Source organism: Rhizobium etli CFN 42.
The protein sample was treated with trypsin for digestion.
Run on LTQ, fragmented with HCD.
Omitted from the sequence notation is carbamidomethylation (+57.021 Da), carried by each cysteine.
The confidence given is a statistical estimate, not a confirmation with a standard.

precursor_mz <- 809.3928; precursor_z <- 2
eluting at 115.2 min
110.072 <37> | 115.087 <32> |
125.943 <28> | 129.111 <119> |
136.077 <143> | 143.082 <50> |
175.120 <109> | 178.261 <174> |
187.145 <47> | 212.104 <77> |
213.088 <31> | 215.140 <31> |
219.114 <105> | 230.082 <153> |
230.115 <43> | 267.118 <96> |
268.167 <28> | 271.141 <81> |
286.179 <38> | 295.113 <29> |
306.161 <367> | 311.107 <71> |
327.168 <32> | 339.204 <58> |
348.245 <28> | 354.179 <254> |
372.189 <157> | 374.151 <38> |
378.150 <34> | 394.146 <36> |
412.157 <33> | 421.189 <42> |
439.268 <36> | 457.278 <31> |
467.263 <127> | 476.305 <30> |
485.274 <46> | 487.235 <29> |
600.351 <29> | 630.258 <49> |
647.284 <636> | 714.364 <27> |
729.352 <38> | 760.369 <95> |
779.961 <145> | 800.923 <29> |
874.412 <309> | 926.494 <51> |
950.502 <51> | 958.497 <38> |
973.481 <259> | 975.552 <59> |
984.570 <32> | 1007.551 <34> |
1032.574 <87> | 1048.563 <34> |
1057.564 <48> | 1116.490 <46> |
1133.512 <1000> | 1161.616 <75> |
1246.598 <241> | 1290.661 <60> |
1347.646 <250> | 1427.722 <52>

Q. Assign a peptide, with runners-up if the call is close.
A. AAQTICVNIPEDMR
Confidence in the match: 99%

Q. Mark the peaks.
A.
1133.51: y9
647.28: y5
306.16: y2
874.41: y7
973.48: y8
354.18: b4-18
1347.65: y11
1246.60: y10
372.19: b4
467.26: b5-18
175.12: y1
760.37: y6
271.14: b3
212.10: int(QT-18)
143.08: b2
630.26: y5-17
187.15: int(TI-28)
485.27: b5
1116.49: y9-17
230.12: int(QT)
421.19: y3
729.35: y12-18^2
374.15: int(CVN)
115.09: a2
215.14: int(TI)
457.28: a5
487.24: int(ICVN)

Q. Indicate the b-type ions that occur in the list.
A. b2, b3, b4 and b5.

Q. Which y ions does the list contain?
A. y1, y2, y3, y5, y6, y7, y8, y9, y10 and y11.

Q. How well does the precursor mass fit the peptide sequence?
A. Theory gives m/z 809.3898; the error is then +3.7 ppm.